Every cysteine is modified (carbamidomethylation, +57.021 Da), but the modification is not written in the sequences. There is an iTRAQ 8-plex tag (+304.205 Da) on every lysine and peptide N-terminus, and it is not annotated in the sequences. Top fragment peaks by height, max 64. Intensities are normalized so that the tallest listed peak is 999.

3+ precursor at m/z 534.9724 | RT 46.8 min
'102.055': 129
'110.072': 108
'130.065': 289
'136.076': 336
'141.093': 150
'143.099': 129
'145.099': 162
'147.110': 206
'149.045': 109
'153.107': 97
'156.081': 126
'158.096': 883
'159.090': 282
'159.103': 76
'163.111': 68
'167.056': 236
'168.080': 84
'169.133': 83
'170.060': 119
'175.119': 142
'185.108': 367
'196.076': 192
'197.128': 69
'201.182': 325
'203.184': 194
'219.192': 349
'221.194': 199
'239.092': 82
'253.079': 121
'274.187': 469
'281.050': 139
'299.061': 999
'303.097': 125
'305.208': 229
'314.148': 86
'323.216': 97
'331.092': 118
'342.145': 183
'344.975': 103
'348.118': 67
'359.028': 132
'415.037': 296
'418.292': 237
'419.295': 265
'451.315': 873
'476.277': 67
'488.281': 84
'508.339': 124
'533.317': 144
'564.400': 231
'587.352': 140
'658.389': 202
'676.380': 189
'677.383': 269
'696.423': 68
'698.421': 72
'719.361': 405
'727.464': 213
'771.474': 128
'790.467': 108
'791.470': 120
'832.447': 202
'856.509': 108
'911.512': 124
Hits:
1) GNEGGILAVVDVR: 0.90
Modifications: only the fixed ones; Theoretical neutral mass: 1601.9044 Da; Precursor error: -5.6 ppm; Share of listed intensity explained: 15%; Order taken from the database: G1-N2, E3-G5, V10-D11
Peaks accounted for: imm. E at 102.055; y(1) at 175.119; y(2) at 274.187; b(2) at 476.277; y(4) at 488.281; y(5) at 587.352; y(6) at 658.389; b(5) at 719.361; y(7) at 771.474; b(6) at 832.447

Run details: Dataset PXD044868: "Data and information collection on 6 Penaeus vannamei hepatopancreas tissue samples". The specimen is from Penaeus vannamei. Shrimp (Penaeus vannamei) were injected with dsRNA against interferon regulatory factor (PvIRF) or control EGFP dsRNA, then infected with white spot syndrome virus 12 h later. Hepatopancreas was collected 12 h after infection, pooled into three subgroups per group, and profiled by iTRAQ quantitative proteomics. Sample details: material: hepatopancreas; treatment: white spot syndrome virus infection; time: 12 h post infection. The digest was prepared with trypsin. Mass spectrometer: Q Exactive HF.